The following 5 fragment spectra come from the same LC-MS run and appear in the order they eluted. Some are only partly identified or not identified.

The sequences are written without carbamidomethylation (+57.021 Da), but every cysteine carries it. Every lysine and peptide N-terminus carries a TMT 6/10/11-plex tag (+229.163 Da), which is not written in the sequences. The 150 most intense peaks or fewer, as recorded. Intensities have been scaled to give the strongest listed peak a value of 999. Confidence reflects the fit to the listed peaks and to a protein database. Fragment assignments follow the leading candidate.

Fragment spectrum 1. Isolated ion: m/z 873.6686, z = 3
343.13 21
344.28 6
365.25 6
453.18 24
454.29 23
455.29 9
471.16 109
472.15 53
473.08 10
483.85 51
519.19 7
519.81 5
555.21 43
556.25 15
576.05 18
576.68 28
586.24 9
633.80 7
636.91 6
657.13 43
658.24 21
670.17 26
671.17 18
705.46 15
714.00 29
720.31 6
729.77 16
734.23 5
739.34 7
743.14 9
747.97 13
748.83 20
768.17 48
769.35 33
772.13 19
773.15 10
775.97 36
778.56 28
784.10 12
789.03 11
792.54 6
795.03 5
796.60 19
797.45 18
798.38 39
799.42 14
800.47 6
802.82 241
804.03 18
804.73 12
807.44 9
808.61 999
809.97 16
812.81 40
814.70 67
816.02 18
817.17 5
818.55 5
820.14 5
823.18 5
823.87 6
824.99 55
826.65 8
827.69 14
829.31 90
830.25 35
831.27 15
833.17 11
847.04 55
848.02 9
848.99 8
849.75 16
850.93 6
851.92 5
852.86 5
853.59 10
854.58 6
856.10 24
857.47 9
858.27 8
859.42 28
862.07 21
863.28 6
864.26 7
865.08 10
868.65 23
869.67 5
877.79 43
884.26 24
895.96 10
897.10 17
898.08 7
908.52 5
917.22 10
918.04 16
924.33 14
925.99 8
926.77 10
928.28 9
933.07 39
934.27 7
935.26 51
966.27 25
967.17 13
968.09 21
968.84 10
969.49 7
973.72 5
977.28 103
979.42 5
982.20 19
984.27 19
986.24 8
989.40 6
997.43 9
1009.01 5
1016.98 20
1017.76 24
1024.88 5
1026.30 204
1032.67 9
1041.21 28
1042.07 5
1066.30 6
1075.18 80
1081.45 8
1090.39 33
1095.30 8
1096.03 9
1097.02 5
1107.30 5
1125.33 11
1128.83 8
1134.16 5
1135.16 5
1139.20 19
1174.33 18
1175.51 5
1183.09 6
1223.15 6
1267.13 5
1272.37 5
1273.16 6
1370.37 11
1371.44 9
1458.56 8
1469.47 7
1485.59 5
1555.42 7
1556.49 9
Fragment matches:
- 471.16: y(4)
- 657.13: y(6) +AD
- 829.31: y(8) +GD
- 966.27: y(9) +H
- 483.85: y(9)^2
- 576.68: y(11)^2 +NA
- 768.17: b(4)
- 1026.30: b(6) +EE
- 1017.76: b(15)^2
- 453.18: y(4)-H2O
- 812.81: y(15)-H3PO4^2
- 935.26: y(17)-H3PO4^2
- 555.21: b(3)-H3PO4
- 670.17: b(4)-H3PO4
- 847.04: b(12)-H3PO4^2
- 933.07: b(14)-H3PO4^2
- 556.25: b(3)-H3PO4+i
- 658.24: y(6)+i
- 830.25: y(8)+i
- 967.17: y(9)+i
ID: IET[+79.9663]DEES[+79.9663]CDNAHGDADQPAR
ID confidence: confident
Source protein: Remodeling and spacing factor 1 (Rsf1, E9PWW9)
Protein's organism: Mus musculus
Neutral mass: 2617.984 Da

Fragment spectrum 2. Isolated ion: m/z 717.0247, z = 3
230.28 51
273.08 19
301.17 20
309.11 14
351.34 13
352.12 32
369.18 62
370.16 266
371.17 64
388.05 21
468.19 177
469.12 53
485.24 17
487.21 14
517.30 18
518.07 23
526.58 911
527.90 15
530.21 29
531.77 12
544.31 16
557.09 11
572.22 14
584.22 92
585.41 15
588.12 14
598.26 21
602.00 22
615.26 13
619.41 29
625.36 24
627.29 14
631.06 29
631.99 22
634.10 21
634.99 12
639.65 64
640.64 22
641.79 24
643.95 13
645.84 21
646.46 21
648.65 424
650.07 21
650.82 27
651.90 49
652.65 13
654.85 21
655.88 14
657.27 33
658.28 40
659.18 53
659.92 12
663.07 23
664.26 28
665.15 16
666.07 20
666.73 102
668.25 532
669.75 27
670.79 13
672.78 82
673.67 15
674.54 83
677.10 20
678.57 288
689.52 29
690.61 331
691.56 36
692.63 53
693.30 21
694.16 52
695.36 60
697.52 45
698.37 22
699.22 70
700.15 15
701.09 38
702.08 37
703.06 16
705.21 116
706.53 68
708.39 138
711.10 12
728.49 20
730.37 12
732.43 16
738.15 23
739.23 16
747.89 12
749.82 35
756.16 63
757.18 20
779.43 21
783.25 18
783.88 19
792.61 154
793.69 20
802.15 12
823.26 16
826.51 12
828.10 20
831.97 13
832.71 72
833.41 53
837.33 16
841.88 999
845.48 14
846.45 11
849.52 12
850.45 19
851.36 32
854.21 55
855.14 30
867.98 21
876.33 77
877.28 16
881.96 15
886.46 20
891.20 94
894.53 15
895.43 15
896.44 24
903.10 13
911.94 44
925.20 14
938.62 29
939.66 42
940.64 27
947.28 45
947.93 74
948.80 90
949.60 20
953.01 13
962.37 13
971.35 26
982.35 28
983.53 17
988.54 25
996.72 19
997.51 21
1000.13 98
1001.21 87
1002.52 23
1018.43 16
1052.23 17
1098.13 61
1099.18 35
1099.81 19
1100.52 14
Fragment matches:
- 369.18: y(3) +PPR
- 468.19: y(4) +V
- 526.58: y(7)^2 +KPE
- 584.22: y(8)^2 +D
- 648.65: y(9)^2 +E
- 854.21: b(6)
- 891.20: b(12)^2
- 792.61: b(11)-H3PO4^2
- 370.16: b(2)-H2O or b(5)^2
- 841.88: b(11)^2 or b(12)-H3PO4^2
- 469.12: y(4)+i
- 855.14: b(6)+i
ID: ASPS[+79.9663]SDEDKPEVPPR
ID confidence: likely
Close rivals: ASPSS[+79.9663]DEDKPEVPPR [unlikely]; AS[+79.9663]PSSDEDKPEVPPR [unlikely]
The fragments leave the site open.
Source protein: ERBB receptor feedback inhibitor 1 (Errfi1, Q99JZ7)
Protein's organism: Mus musculus
Neutral mass: 2148.052 Da

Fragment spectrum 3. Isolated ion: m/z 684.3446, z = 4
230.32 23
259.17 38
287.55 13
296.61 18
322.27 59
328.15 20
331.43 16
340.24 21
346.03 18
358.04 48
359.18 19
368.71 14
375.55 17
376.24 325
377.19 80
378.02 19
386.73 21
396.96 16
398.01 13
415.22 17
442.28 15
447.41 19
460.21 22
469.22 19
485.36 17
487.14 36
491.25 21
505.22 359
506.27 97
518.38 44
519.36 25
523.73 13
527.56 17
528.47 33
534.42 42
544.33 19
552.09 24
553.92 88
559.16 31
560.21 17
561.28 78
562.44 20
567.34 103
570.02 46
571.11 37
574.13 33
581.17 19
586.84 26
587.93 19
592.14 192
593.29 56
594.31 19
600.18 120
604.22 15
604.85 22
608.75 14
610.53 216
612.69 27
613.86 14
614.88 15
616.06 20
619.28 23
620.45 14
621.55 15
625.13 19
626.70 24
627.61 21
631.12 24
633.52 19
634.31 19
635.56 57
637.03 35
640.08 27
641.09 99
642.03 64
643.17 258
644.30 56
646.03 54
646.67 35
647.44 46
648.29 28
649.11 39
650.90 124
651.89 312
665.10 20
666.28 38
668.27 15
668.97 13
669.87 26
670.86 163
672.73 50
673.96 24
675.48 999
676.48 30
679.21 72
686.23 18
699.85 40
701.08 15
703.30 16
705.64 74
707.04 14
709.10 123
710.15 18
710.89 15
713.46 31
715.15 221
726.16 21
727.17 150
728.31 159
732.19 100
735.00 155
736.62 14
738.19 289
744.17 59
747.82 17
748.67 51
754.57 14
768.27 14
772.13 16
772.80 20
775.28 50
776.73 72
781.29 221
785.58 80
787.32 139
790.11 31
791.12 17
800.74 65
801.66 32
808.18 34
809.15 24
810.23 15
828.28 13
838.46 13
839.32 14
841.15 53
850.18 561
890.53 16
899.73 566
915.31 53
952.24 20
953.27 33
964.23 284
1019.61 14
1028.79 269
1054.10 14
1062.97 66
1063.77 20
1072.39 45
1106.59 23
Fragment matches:
- 376.24: y(1) +K
- 505.22: y(2) +E
- 592.14: y(3) +S
- 735.00: b(8)^2
- 850.18: b(10)^2 +TE
- 899.73: b(11)^2 +V
- 1028.79: b(13)^2 +EE
- 964.23: b(12)^2 or b(6)-H2O
- 377.19: y(1)+i
- 506.27: y(2)+i
- 593.29: y(3)+i
ID: IDEIS[+79.9663]DKETEVEESSEK
ID confidence: probable
Close rivals: IDEISDKET[+79.9663]EVEESSEK [unlikely]
The fragments leave the site open.
Source protein: Formin-binding protein 4 (Fnbp4, Q6ZQ03)
Protein's organism: Mus musculus
Neutral mass: 2733.349 Da

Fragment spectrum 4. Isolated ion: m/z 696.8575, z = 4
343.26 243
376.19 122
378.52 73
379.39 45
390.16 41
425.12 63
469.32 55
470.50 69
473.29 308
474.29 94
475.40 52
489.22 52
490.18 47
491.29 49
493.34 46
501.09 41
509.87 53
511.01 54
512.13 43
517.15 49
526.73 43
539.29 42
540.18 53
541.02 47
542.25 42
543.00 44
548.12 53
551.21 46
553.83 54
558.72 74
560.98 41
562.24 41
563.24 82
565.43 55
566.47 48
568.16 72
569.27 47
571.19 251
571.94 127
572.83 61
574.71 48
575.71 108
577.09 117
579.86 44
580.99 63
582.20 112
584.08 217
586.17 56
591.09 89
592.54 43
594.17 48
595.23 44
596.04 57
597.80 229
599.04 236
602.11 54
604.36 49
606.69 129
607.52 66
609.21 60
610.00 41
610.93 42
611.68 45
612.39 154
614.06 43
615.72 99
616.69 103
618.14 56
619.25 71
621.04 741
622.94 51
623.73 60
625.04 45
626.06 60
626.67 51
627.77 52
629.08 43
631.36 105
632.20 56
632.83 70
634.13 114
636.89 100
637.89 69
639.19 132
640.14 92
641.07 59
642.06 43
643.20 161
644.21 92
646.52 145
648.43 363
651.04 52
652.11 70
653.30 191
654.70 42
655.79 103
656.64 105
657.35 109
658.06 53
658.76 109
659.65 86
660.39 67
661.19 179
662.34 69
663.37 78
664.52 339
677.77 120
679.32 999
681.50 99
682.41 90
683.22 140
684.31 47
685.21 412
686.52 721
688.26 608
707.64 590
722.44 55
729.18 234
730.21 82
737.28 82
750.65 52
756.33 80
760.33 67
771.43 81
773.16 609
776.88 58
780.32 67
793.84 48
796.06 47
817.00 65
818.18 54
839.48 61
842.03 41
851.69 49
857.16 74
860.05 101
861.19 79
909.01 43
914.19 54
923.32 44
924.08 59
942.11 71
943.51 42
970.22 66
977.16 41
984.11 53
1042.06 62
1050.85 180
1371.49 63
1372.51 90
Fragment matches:
- 376.19: y(1) +K
- 473.29: y(2) +P
- 685.21: y(4) +PD
- 343.26: y(4)^2
- 658.76: y(10)^2
- 707.64: y(11)^2 +P
- 773.16: y(12)^2 +M
- 621.04: b(9)^2
- 686.52: b(10)^2 +M
- 1050.85: b(17)^2
- 474.29: y(2)+i
ID: SLPSY[+79.9663]LNGVMPPTQSFAPDPK
ID confidence: possible
Close rivals: SLPS[+79.9663]YLNGVMPPTQSFAPDPK [unlikely]; S[+79.9663]LPSYLNGVMPPTQSFAPDPK [unlikely]
The fragments leave the site open.
Source protein: ERBB receptor feedback inhibitor 1 (Errfi1, Q99JZ7)
Protein's organism: Mus musculus
Neutral mass: 2783.401 Da

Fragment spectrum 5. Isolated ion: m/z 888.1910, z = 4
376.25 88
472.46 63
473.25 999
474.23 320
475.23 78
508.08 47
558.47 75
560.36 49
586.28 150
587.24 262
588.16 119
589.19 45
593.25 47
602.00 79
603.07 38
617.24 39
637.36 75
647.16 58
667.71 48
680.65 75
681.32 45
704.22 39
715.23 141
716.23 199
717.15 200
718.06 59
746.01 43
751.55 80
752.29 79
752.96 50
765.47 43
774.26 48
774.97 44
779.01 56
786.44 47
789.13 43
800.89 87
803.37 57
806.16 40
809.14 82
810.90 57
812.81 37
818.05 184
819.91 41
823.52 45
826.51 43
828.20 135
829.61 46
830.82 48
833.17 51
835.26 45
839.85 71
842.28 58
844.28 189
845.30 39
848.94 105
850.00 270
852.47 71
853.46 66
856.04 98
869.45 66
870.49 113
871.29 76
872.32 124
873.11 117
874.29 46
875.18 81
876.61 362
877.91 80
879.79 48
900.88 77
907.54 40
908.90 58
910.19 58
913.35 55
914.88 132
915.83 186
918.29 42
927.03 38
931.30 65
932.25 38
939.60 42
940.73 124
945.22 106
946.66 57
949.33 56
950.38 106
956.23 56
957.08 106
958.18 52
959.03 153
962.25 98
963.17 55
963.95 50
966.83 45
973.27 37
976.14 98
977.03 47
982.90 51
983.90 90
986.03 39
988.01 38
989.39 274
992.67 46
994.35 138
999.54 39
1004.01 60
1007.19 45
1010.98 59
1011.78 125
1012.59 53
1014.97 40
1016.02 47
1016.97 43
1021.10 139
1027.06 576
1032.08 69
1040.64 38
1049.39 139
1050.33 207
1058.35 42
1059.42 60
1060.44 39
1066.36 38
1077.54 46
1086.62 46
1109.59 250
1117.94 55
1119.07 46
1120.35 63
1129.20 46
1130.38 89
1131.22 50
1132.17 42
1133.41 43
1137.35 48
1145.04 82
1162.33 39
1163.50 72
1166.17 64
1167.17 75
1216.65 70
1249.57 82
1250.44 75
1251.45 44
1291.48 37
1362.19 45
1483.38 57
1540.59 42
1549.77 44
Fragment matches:
- 376.25: y(1) +K
- 473.25: y(2) +P
- 586.28: y(3) +L
- 715.23: y(4) +E
- 818.05: y(12)^2
- 1010.98: y(16)^2
- 587.24: b(3) +EVE
- 844.28: b(5) +PC
- 931.30: b(6) +S
- 800.89: b(13)^2
- 914.88: b(15)^2 +DL
- 913.35: b(6)-H2O
- 1049.39: b(18)-H2O^2
- 474.23: y(2)+i
- 588.16: b(3)+i
- 845.30: b(5)+i
- 932.25: b(6)+i
ID: EVEPCST[+79.9663]TSASAADLSSLTDVYQLELPK
ID confidence: unlikely
Close rivals: EVEPCS[+79.9663]TTSASAADLSSLTDVYQLELPK [unlikely]; EVEPCSTT[+79.9663]SASAADLSSLTDVYQLELPK [unlikely]; EVEPCSTTS[+79.9663]ASAADLSSLTDVYQLELPK [unlikely]
The fragments leave the site open.
Source protein: Multiple PDZ domain protein (Mpdz, Q8VBX6)
Protein's organism: Mus musculus
Neutral mass: 3548.735 Da

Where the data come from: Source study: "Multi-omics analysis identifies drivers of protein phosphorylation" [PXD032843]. The sample was prepared from Mus musculus. The study asks which genetic factors drive protein phosphorylation across genetically diverse mice. Heart, kidney and liver from one male and one female mouse of each of 58 Collaborative Cross strains were profiled for proteins, phosphopeptides and transcripts. Phosphorylation QTL were mapped and mediation analysis identified kinases and other regulators. Each run is a TMT multiplex of many mice. Sample details: strain: Collaborative Cross strains (mixed in multiplex); material: liver; treatment: fasted 6 hours; extract: Fe-NTA phosphopeptide enrichment; multiplexed samples: male and female mice of 58 Collaborative Cross strains plus pooled reference. The peptides come from proteins digested with trypsin. How were the ions fragmented? By CID. Fragments were measured at unit resolution, so match them within 0.5 m/z.